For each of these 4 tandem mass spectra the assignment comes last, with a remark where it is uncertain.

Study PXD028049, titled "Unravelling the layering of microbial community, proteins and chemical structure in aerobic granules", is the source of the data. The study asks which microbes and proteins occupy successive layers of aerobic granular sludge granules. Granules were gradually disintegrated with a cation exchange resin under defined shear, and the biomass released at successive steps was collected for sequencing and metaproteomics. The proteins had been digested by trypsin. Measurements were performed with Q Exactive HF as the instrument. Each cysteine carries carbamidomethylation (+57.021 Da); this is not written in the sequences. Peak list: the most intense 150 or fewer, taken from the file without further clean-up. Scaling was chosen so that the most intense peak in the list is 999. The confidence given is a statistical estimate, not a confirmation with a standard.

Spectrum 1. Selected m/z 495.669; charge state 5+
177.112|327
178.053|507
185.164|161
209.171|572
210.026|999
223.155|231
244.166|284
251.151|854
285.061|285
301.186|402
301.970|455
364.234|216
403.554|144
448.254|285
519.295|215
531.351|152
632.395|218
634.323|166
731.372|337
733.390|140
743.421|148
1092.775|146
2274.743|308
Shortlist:
#1 IHLPGREAHALRDYLPDAFGPK via the M+1 peak: fairly high, 90%
Intensity explained: 40%
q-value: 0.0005
Peak annotations:
251.151 b2
301.186 y3
731.372 y7
448.254 y4
244.166 y2
223.155 a2
364.234 b3
519.295 y5
634.323 y6

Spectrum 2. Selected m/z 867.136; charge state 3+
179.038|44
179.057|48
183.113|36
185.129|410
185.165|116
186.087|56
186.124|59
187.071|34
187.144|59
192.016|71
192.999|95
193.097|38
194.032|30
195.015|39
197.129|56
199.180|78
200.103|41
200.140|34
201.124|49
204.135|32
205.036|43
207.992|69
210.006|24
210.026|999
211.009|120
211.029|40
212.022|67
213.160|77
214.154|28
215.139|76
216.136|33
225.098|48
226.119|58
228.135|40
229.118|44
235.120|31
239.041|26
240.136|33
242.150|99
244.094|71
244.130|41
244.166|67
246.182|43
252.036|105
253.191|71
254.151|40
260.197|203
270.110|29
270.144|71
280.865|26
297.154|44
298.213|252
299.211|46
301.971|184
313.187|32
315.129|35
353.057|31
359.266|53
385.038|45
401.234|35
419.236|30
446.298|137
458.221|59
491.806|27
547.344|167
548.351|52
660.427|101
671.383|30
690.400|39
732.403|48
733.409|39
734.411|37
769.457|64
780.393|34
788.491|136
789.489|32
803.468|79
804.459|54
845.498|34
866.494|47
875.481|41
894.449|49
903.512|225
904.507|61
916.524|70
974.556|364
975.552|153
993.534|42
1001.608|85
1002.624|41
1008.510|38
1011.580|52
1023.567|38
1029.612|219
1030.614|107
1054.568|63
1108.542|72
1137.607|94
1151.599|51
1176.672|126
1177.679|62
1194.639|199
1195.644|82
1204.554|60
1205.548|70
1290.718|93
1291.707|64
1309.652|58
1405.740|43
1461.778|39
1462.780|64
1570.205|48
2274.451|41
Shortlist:
#1 ALIVTDRFLFNN(deam)GYADQITSVLK: fairly high, 95%
Intensity explained: 42%
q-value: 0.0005
Peak annotations:
185.129 b2
974.556 y9
298.213 b3
903.512 y8
1029.612 b9
260.197 y2
1194.639 y11
547.344 y5
975.552 y9 isotope
446.298 y4
788.491 y7
1176.672 b10
1030.614 b9 isotope
660.427 y6
1137.607 y10
1290.718 b11
1195.644 y11 isotope
215.139 y4-NH3 2+
916.524 b8
769.457 b7
1462.780 b13
1177.679 b10 isotope
458.221 internal-DQIT
1309.652 y12
359.266 y3
548.351 y5 isotope
1151.599 y20 2+
1405.740 b12
315.129 internal-ADQ
789.489 y7 isotope

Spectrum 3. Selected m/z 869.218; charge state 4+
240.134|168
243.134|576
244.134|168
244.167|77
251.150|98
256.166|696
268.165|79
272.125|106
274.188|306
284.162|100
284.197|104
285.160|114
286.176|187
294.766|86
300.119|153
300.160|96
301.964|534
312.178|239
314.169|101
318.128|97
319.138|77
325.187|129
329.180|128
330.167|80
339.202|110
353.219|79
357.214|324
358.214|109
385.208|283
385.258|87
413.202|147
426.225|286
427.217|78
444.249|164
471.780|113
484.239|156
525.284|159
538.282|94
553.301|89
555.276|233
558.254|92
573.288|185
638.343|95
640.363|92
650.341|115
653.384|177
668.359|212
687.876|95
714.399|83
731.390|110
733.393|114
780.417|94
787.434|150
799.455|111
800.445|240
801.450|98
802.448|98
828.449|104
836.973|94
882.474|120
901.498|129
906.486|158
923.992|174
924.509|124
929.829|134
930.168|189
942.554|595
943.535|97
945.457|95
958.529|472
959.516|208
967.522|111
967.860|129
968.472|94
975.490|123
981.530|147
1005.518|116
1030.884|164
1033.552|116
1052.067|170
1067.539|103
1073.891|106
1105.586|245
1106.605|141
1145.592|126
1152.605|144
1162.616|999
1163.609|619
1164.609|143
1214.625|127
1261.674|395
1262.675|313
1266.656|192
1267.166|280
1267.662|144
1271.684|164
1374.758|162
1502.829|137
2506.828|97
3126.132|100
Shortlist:
#1 AALESTLAAITESLKEGDAVQLVGFGTFKVNHR via the M+1 peak: high, 98%
Intensity explained: 54%
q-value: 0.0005
Peak annotations:
1162.616 y10
256.166 b3
243.134 internal-LE
958.529 y8
1261.674 y11
357.214 a4
1262.675 y11 isotope
426.225 y3
385.208 b4
1267.166 y23 2+ isotope
1105.586 y9
800.445 y6
312.178 y2
555.276 b6-H2O
668.359 b7-H2O
1266.656 y23 2+
930.168 y26 3+ isotope
286.176 internal-TLA
573.288 b6
653.384 y5
244.134 internal-LE isotope
1374.758 y12
525.284 y4
300.119 internal-EST-H2O
1267.662 y23 2+ 2nd isotope
1106.605 b22 2+
1502.829 y13
929.829 y26 3+
967.860 y27 3+ isotope
901.498 y7
1145.592 y10-NH3
882.474 y24 3+
967.522 y27 3+
358.214 a4 isotope
828.449 b9
314.169 internal-ALE
802.448 y6 2nd isotope
801.450 y6 isotope
318.128 internal-EST
687.876 y12 2+
836.973 y15 2+
553.301 y9 2+
330.167 internal-LES
268.165 internal-TLA-H2O

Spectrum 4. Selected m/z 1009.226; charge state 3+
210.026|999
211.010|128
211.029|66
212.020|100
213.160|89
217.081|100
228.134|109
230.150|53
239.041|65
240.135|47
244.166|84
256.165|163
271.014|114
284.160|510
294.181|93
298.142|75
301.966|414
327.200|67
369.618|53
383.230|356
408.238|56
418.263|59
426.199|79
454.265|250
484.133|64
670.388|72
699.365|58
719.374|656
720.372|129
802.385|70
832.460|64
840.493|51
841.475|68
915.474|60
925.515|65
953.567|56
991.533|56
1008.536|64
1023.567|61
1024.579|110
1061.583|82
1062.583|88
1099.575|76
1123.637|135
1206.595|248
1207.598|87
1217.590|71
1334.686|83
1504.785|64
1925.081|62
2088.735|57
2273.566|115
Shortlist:
#1 (fo)-GVVVAIDKDVVLVDAGLKSESAIPAEQFK: low, 40%
Peak annotations:
719.374 y6
284.160 b3
383.230 b4
454.265 b5
1206.595 y11
256.165 a3
1123.637 b11
720.372 y6 isotope
1024.579 b10
217.081 internal-SE
294.181 y2
213.160 internal-VL
1207.598 y11 isotope
1334.686 y12
426.199 internal-PAEQ
1099.575 y21-H2O 2+
298.142 internal-PAE
925.515 b9
832.460 y7
1504.785 y14